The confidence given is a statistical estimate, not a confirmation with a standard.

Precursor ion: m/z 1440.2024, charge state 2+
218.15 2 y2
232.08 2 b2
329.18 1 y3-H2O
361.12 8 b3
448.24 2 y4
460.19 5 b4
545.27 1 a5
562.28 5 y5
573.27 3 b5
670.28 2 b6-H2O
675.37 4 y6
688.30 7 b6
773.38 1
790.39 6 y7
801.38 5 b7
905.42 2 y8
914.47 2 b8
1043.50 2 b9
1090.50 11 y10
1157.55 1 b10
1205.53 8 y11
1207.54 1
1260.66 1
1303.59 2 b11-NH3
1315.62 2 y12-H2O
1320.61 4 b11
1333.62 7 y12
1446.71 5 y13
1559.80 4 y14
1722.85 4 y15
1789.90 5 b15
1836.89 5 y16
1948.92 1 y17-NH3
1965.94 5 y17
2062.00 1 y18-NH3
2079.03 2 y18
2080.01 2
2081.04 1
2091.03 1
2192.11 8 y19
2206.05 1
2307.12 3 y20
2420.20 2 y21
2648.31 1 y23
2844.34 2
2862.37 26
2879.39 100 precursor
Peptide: C[+57.0215]AEVLDILENYLLKDGQDDINTEAK (confidence 0.99)
PTMs: carbamidomethylation on C1
Theoretical neutral mass: 2878.3906 Da
Error: -0.1 ppm
Intensity explained: 87%
Species: Nematostella vectensis

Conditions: Organism(s): Nematostella vectensis. Digestion was done with trypsin. The experiment used Q Exactive as its mass spectrometer. Fragments with a clear isotope pattern were recalculated as singly charged ions.